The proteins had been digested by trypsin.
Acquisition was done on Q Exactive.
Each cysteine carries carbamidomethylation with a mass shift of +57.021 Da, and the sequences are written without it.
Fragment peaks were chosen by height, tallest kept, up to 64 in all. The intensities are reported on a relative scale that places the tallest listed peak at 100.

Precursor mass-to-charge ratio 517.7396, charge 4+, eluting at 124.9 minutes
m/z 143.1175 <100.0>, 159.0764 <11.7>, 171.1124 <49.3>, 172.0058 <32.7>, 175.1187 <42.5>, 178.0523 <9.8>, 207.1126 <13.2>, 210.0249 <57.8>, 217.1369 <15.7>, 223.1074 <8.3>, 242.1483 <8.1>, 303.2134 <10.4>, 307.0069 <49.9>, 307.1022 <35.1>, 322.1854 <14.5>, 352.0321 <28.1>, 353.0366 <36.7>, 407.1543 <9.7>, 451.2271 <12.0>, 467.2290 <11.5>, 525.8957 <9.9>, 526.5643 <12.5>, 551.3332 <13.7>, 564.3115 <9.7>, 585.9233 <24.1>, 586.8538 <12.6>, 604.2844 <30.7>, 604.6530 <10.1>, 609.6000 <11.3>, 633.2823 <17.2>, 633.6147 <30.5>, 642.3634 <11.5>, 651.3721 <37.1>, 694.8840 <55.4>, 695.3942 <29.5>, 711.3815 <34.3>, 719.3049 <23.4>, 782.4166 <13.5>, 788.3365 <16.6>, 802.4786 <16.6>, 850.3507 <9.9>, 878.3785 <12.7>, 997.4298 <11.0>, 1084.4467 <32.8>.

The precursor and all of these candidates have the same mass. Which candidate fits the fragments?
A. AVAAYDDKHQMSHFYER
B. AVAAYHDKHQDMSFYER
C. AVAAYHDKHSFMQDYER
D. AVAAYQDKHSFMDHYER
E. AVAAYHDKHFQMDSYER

D, which is AVAAYQDKHSFMDHYER. Matched b and y ions: 8 for A, 8 for B, 8 for C, 13 for D and 8 for E.

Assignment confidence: 99%
Marked peaks: 143.1175 (a_2); 171.1124 (b_2); 175.1187 (y_1); 1084.4467 (y_8); 604.2844 (y_4); 633.6147 (y_15+++ isotope); 585.9233 (y_13+++); 719.3049 (y_5); 633.2823 (y_15+++); 788.3365 (y_12-NH3++); 878.3785 (y_13++); 467.2290 (y_3); 609.6000 (y_14+++); 997.4298 (y_7); 850.3507 (y_6); 407.1543 (internal YQD); 242.1483 (b_3)